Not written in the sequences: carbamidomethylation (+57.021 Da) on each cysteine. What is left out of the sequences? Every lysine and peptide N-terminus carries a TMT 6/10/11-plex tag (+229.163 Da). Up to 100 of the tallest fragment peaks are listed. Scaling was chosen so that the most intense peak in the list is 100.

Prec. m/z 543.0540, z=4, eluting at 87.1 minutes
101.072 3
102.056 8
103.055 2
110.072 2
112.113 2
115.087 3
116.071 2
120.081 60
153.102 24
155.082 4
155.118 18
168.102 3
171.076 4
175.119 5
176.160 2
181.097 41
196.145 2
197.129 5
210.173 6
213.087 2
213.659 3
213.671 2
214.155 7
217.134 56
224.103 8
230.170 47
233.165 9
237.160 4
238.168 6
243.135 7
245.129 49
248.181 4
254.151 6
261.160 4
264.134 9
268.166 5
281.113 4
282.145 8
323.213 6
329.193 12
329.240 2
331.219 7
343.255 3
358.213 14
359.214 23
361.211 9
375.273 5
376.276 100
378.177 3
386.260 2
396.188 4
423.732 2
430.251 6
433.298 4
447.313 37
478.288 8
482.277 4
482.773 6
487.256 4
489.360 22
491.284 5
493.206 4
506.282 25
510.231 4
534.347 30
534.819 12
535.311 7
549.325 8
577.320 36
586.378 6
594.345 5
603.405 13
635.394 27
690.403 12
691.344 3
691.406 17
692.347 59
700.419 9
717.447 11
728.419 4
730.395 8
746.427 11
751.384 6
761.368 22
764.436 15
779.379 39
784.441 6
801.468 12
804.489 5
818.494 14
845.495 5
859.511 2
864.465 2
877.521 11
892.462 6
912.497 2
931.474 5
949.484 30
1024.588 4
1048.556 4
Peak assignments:
- imm(E), 102.056
- imm(F), 120.081
- internal VP, 197.129
- internal PF-CO, 217.134
- tag ion, 230.170
- internal FL-CO, 233.165
- internal LE, 243.135
- internal PF, 245.129
- internal GVP, 254.151
- internal FL, 261.160
- a1, 331.219
- internal PFL, 358.213
- b1, 359.214
- y1, 376.276
- y2, 447.313
- a2, 478.288
- internal PFLE, 487.256
- b2, 506.282
- y3, 534.347
- a3, 549.325
- b3, 577.320
- y4, 635.394
- b4, 692.347
- y5-H2O, 746.427
- a5, 751.384
- b5-H2O, 761.368
- y5, 764.436
- b5, 779.379
- y6-H2O, 859.511
- a6, 864.465
- y6, 877.521
- b6, 892.462
- b7-H2O, 931.474
- b7, 949.484
- y7, 1024.588
- b8, 1048.556
Call: EFADSLGVPFLETSAK
Probability: 0.99
Mods: only the fixed ones; Error: +4.5 ppm; Protein's organism: Mus musculus; Observed mass: 2168.187 Da; Stretches of unproven order: none

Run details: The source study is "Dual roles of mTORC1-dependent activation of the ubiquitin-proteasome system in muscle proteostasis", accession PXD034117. Organism: Mus musculus. Sample details: material: skeletal muscle. Digestion enzyme: trypsin. For these measurements the instrument was Q Exactive HF.